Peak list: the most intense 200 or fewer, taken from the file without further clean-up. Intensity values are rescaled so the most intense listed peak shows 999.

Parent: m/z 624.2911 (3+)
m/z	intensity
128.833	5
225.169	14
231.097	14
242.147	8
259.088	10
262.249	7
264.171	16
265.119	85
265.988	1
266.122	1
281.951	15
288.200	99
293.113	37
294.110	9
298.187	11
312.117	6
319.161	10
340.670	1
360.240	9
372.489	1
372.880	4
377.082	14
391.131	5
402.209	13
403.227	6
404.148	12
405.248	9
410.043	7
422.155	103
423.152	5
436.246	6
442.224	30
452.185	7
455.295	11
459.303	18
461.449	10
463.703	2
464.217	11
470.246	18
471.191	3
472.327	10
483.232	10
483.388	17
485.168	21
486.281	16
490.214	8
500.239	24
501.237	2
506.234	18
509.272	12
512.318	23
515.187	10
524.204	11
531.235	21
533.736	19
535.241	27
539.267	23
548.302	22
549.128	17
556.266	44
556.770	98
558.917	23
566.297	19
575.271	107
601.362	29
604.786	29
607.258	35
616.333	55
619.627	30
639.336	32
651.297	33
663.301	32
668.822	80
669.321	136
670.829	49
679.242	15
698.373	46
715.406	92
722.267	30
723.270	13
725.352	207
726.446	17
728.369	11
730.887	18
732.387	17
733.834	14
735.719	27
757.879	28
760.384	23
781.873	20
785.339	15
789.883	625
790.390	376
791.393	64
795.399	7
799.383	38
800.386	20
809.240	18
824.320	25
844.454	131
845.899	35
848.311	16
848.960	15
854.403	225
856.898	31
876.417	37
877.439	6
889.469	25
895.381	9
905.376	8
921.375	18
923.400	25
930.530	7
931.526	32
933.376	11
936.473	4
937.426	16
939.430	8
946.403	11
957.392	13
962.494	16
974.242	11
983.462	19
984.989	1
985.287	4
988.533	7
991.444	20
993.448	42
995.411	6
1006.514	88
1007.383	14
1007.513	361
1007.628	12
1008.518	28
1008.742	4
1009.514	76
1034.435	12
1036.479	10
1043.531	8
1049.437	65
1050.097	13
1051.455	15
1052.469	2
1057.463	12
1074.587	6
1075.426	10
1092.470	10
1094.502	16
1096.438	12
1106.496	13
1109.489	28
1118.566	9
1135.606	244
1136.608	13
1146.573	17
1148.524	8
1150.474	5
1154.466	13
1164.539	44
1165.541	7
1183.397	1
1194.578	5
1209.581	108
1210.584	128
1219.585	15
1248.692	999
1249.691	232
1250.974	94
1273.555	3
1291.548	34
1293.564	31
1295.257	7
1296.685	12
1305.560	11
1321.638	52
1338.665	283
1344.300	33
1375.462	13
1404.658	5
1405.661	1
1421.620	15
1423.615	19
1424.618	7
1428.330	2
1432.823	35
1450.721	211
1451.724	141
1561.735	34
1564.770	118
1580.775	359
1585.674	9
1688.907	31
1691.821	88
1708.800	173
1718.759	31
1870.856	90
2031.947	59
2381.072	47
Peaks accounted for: 288.200 y2, 403.227 y3, 575.271 y5, 604.786 y11^2, 668.822 y12^2, 725.352 y13^2, 789.883 y14^2, 854.403 y15^2, 293.113 b2, 422.155 b3, 535.241 b4, 663.301 b5, 946.403 b8, 500.239 y4-18, 1561.735 y14-17, 845.899 y15-17^2, 404.148 b3-18, 265.119 a2, 1870.856 precursor, 266.122 a2 iso1, 790.390 y14^2 iso1
Best candidate: YEELQQ(-17.03)TAGRHGDDLR
How sure: 35%
Lower-ranked matches: n/a
Neutral mass: 1869.851 Da

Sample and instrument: The sample was obtained from Homo sapiens. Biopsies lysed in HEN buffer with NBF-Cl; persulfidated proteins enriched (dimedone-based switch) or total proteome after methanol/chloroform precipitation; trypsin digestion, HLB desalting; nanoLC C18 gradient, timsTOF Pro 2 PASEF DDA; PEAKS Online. Sample details: material: esophageal biopsy. Peptides were generated by digestion with trypsin. These spectra were measured on timsTOF Pro 2.